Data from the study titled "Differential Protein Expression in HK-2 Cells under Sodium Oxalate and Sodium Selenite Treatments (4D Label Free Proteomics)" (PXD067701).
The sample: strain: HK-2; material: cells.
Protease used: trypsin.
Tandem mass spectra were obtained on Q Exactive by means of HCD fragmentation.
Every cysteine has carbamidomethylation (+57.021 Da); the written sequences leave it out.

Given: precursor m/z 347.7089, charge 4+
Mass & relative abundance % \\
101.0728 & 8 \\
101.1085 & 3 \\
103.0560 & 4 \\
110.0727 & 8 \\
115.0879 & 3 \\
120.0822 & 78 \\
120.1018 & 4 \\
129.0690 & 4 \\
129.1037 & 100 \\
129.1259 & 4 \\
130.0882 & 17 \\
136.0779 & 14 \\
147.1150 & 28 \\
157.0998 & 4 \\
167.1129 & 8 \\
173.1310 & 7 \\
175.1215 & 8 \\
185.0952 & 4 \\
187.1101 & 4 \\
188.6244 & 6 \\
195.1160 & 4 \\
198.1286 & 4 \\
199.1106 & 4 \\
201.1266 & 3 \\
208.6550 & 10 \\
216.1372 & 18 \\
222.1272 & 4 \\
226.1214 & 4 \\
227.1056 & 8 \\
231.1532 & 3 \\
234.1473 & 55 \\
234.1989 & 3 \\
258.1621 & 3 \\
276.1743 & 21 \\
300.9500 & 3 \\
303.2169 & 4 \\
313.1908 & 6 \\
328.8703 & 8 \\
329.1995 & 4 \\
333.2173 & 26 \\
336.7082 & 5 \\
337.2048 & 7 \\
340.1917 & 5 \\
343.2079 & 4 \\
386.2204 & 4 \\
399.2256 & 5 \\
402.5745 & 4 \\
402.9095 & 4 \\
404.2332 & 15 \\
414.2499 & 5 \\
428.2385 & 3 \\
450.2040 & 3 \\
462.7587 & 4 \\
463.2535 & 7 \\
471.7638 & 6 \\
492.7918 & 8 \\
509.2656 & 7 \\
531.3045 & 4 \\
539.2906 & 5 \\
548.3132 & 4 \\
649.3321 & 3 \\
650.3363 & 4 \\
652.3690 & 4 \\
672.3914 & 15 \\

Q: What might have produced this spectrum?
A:
1) FKQPSKPEIVSK, probability 99%

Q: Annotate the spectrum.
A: 101.0728 imm(Q); 101.1085 imm(K); 120.0822 imm(F); 129.1037 y1-H2O; 130.0882 y1-NH3; 147.1150 y1; 157.0998 int PS-CO; 167.1129 y3^2+; 185.0952 int PS; 187.1101 int VS; 199.1106 int PE-CO; 216.1372 y2-H2O; 226.1214 int QP; 227.1056 int PE; 234.1473 y2; 258.1621 b2-H2O; 276.1743 b2; 313.1908 int PSK; 328.8703 y9^3+; 333.2173 y3; 336.7082 y6^2+; 340.1917 int PEI; 343.2079 p-H2O^4+; 386.2204 b3-H2O; 404.2332 b3; 414.2499 y11^3+; 462.7587 b8-H2O^2+; 463.2535 b8-NH3^2+; 471.7638 b8^2+; 492.7918 y9^2+; 539.2906 int PSKPE; 548.3132 y10-NH3^2+; 672.3914 y6

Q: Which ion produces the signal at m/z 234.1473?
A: The ion y2 gives the peak at m/z 234.1473; it corresponds to the last 2 residues (SK), charge 1+.